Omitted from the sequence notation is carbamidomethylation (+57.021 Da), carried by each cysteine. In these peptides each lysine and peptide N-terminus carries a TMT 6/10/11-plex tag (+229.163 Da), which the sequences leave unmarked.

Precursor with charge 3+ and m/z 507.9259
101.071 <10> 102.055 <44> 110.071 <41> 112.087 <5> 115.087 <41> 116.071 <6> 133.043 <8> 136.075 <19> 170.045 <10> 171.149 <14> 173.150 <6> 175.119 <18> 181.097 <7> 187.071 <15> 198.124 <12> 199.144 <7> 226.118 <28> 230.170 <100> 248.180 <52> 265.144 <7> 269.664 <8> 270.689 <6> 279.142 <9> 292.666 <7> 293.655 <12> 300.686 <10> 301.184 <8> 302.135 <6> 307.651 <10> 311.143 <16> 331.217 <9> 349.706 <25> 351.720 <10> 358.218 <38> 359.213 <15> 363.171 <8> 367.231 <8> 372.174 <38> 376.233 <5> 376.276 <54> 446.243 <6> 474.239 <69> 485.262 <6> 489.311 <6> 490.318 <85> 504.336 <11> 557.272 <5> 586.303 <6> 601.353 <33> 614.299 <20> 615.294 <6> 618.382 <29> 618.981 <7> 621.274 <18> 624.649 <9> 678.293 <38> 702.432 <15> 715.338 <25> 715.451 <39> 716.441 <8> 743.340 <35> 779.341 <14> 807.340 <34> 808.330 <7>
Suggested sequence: EDM[+15.9949]GEPQNK (prob. 99%)
Precursor mass error: +0.8 ppm | Matched intensity: 53% | Cleavages seen: 8 of 8 | Protein match: SPARC (SPARCL1, A0A8P0PH25) | Residues the ladder does not order: none
Assigned peaks:
101.071 <10>[imm. Q] 102.055 <44>[imm. E] 110.071 <41>[unknown] 112.087 <5>[unknown] 115.087 <41>[unknown] 116.071 <6>[unknown] 133.043 <8>[unknown] 136.075 <19>[unknown] 170.045 <10>[unknown] 171.149 <14>[unknown] 173.150 <6>[unknown] 175.119 <18>[unknown] 181.097 <7>[unknown] 187.071 <15>[unknown] 198.124 <12>[unknown] 199.144 <7>[unknown] 226.118 <28>[unknown] 230.170 <100>[intact tag] 248.180 <52>[unknown] 265.144 <7>[unknown] 269.664 <8>[unknown] 270.689 <6>[unknown] 279.142 <9>[unknown] 292.666 <7>[unknown] 293.655 <12>[unknown] 300.686 <10>[unknown] 301.184 <8>[unknown] 302.135 <6>[unknown] 307.651 <10>[unknown] 311.143 <16>[unknown] 331.217 <9>[a1] 349.706 <25>[y4-NH3 2+] 351.720 <10>[unknown] 358.218 <38>[y4 2+] 359.213 <15>[b1] 363.171 <8>[unknown] 367.231 <8>[unknown] 372.174 <38>[unknown] 376.233 <5>[unknown] 376.276 <54>[y1] 446.243 <6>[a2] 474.239 <69>[b2] 485.262 <6>[unknown] 489.311 <6>[unknown] 490.318 <85>[y2] 504.336 <11>[unknown] 557.272 <5>[b3-CH4SO] 586.303 <6>[unknown] 601.353 <33>[y3-NH3] 614.299 <20>[b4-CH4SO] 615.294 <6>[unknown] 618.382 <29>[y3] 618.981 <7>[unknown] 621.274 <18>[b3] 624.649 <9>[unknown] 678.293 <38>[b4] 702.432 <15>[unknown] 715.338 <25>[unknown] 715.451 <39>[unknown] 716.441 <8>[unknown] 743.340 <35>[b5-CH4SO] 779.341 <14>[a5] 807.340 <34>[b5] 808.330 <7>[unknown]

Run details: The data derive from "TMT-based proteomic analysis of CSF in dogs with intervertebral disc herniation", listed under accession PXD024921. The sample was obtained from Canis lupus familiaris. Sample details: material: cerebrospinal fluid; multiplexed groups: intervertebral disc herniation and healthy control, with pooled internal standard. The protein sample was treated with trypsin for digestion. Acquisition instrument: Q Exactive Plus.